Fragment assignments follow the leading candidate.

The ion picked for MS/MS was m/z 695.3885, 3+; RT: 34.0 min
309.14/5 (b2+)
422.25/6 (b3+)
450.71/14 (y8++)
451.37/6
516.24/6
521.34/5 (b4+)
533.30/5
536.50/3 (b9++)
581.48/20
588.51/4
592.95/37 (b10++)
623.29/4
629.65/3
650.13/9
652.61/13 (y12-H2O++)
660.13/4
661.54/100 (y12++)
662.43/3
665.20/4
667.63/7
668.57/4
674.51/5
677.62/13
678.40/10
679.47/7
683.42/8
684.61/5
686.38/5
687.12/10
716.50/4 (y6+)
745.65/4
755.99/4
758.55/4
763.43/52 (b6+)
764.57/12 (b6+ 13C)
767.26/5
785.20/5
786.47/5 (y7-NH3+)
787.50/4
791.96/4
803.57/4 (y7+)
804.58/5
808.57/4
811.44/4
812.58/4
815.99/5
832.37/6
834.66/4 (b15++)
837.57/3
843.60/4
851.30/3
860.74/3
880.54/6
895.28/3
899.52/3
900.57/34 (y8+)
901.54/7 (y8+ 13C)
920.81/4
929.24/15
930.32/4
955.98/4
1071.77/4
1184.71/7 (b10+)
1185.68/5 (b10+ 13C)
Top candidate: (cam)-NHLVEIPPNLPSSLVELR
Match confidence: 45%
Also possible: NH(cam)LVEIPPNLPSSLVELR [30%]; other [25%]
Positional isomers that this scan does not fully resolve.
Precursor neutral mass: 2083.144 Da

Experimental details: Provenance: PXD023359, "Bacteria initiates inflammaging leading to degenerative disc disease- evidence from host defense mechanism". In terms of species, the sample is from Homo sapiens. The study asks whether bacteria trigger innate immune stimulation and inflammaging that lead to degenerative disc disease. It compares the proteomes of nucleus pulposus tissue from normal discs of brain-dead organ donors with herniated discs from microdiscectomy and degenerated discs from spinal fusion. Recorded for this sample: clinical group: herniated disc. enzyme=trypsin. Measured on LTQ Orbitrap Velos (CID). Fragment masses are of low resolution, good to about 0.5 m/z.